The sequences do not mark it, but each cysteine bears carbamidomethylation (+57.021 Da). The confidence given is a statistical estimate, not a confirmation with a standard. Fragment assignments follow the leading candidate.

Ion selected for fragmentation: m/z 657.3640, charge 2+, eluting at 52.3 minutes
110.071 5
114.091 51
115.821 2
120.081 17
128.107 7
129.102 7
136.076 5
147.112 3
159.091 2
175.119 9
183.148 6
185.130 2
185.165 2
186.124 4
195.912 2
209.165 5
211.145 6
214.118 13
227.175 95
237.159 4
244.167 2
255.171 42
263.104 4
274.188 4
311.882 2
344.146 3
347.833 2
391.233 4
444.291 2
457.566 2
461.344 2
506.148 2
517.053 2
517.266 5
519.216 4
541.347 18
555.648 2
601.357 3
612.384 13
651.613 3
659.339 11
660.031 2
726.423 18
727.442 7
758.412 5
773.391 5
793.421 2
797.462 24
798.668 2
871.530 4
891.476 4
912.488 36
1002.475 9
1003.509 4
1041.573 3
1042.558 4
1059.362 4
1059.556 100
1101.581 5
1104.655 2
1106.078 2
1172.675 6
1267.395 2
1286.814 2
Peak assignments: 175.119 y1 | 274.188 y2 | 444.291 y4 | 541.347 y5 | 612.384 y6 | 726.423 y7 | 797.462 y8 | 912.488 y9 | 1059.556 y10 | 255.171 b2 | 517.266 b4 | 773.391 b7 | 237.159 b2-H2O | 114.091 a1 | 227.175 a2 | 263.104 internal FD | 120.081 Imm-F
Best hit: (ac)-VIFDANAPVAVR
Estimated confidence: confident
Elemental formula: C60H96N16O17
Precursor mass error: -0.4 ppm
Cleavages seen: 9 of 11
Protein match: Thyroglobulin (TG, P01266)
Species: Homo sapiens
Measured neutral mass: 1312.713 Da
Residues the ladder does not order: V1-I2, V9-A10

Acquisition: The biological material was derived from Homo sapiens. The proteins had been digested by trypsin. Fragmentation technique: HCD.